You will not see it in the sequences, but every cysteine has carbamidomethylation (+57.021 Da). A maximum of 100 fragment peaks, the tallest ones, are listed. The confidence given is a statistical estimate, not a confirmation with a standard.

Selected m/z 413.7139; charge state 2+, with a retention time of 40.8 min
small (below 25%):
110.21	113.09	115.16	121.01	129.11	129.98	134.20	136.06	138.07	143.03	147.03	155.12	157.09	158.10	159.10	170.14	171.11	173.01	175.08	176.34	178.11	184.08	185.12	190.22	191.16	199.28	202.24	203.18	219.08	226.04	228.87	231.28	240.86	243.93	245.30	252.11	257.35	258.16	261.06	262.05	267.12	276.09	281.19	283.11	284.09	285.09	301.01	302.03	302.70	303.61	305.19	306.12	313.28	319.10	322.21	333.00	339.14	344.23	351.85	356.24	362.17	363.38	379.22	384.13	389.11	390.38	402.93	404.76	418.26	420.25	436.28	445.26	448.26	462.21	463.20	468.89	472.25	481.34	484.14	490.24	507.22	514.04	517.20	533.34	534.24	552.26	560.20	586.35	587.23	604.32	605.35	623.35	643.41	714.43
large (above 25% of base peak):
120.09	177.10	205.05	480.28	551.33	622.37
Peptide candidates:
1. GFAATGFR - firm, 99%
Mass error: -0.1 ppm | Share of listed intensity explained: 65% | Bonds covered: 6 of 7 | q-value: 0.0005 | Protein: Mth938-like domain-containing protein (N4G62_15690, A0ABU5LU66) | Location: 20-27 | Neutral mass: 825.413 Da
Assigned peaks: 175.08 y1, 322.21 y2, 379.22 y3, 480.28 y4, 551.33 y5, 622.37 y6, 205.05 b2, 276.09 b3, 448.26 b5, 157.09 y1-H2O, 158.10 y1-NH3, 305.19 y2-NH3, 362.17 y3-NH3, 462.21 y4-H2O, 463.20 y4-NH3, 533.34 y5-H2O, 604.32 y6-H2O, 177.10 a2, 120.09 Imm-F, 481.34 y4 13C, 552.26 y5 13C, 623.35 y6 13C

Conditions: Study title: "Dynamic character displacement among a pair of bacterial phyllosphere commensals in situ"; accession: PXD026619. Species in the dataset: Rhizobium sp. Leaf68 and Sphingomonas sp. Leaf257. Protease for the digest: trypsin. Mass spectrometer Orbitrap Fusion, fragmentation HCD. Expect fragment mass errors of up to 0.5 m/z.